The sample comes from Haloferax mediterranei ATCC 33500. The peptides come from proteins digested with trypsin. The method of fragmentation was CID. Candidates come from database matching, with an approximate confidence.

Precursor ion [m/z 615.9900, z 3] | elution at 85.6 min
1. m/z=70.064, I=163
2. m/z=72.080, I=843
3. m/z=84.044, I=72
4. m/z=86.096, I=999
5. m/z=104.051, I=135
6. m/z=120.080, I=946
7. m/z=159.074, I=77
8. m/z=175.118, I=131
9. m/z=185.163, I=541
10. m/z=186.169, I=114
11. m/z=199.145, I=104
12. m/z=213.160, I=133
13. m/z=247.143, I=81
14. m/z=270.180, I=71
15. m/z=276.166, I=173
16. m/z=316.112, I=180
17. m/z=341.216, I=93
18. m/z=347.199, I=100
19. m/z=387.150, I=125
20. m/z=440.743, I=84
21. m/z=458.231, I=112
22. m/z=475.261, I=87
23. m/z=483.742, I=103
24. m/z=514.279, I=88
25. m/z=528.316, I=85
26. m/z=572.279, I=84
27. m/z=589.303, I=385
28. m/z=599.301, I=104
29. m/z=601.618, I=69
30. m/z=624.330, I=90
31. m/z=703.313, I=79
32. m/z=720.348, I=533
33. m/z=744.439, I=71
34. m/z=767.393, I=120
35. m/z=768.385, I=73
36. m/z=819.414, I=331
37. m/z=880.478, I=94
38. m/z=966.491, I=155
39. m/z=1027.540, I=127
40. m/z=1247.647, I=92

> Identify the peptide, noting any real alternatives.
VIADEAPALFVMNQATR
Reliability: 99%

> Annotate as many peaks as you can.
ion	m/z
y1	175.118
y2	276.166
y3	347.199
y4	475.261
y5	589.303
y6	720.348
y7	819.414
y8	966.491
y8²⁺	483.742
y11	1247.647
y11²⁺	624.330
b2	213.160
b6	599.301
b8	767.393
b9	880.478
b10	1027.540
y4-NH3	458.231
y5-NH3	572.279
y6-NH3	703.313
a2	185.163
int. FV	247.143
int. ADE	316.112
int. ADEA	387.150
int. PALFV	528.316
imm(P)	70.064
imm(V)	72.080
imm(E-H2O)	84.044
imm(L/I)	86.096
imm(M)	104.051
imm(F)	120.080